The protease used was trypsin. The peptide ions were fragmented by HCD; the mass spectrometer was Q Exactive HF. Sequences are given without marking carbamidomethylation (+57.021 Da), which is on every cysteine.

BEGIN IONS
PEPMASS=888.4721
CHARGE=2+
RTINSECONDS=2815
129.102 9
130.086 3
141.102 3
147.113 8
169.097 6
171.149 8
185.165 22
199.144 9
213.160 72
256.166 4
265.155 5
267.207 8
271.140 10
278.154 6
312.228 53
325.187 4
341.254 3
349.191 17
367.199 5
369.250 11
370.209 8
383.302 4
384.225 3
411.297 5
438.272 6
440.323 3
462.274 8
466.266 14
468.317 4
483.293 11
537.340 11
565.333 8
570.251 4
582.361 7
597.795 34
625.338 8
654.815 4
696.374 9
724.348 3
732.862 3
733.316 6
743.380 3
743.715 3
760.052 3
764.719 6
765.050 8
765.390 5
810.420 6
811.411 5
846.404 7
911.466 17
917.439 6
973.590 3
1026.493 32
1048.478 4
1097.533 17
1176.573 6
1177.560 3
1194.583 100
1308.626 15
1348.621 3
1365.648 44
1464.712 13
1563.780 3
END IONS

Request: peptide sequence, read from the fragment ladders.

For precursor m/z 888.4721 and charge 2+: neutral mass 1774.930 Da.

y series from the C-terminal end, starting value H2O + H+ (19.018):
y1 147.113: +128.095 = K
y2 278.154: +131.041 = M
y3 349.191: +71.037 = A
y4 462.274: +113.083 = L/I
y5 625.338: +163.064 = Y
y6 696.374: +71.036 = A
y7 810.420: +114.046 = N
y8 911.466: +101.046 = T
y9 1026.493: +115.027 = a mass that would fit D
y10 1097.533: +71.040 = A
y11 1194.583: +97.050 = P
y12 1308.626: +114.043 = N
y13 1365.648: +57.022 = G
y14 1464.712: +99.064 = V
y15 1563.780: +99.068 = V
Remainder from the last y ion to MH+: 212.16 = a gap that fits L/I + V (order open)

b series, N-terminal end first, starting from the mass of a proton (1.007):
b2 213.160: +212.153 = a gap that fits L/I + V (order open)
b3 312.228: +99.068 = V
b4 411.297: +99.069 = V
b5 468.317: +57.020 = G
b6 582.361: +114.044 = N

Sequence with mass gaps: <gap 212.153>VVGNPA<gap 115.027>TNAYLAMK. Mass does not tell L from I, so L stands for either.

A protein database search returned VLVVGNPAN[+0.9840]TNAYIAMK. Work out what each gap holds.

Gap 212.153 -> VL (212.152)
Gap 115.027 -> N[+0.9840] (115.027)
Its calculated mass is 1774.929 Da, and the precursor gives 1774.930.

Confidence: firm, 98%
Matched peaks: 129.102 [y1-H2O], 130.086 [y1-NH3], 141.102 [int(PA-CO)], 147.113 [y1], 169.097 [int(PA)], 171.149 [int(VV-CO)], 185.165 [a2], 199.144 [int(VV)], 213.160 [b2], 256.166 [int(VVG)], 271.140 [int(VGN)], 278.154 [y2], 312.228 [b3], 349.191 [y3], 369.250 [int(LVVG)], 370.209 [int(VVGN)], 383.302 [a4], 411.297 [b4], 440.323 [a5], 462.274 [y4], 468.317 [b5], 565.333 [b6-NH3], 570.251 [int(PAN[+0.9840]TNA)], 582.361 [b6], 597.795 [y11^2], 625.338 [y5], 654.815 [y12^2], 696.374 [y6], 724.348 [y14-NH3^2], 732.862 [y14^2], 810.420 [y7], 911.466 [y8], 1026.493 [y9], 1097.533 [y10], 1176.573 [y11-H2O], 1177.560 [y11-NH3], 1194.583 [y11], 1308.626 [y12], 1348.621 [y13-NH3], 1365.648 [y13], 1464.712 [y14], 1563.780 [y15]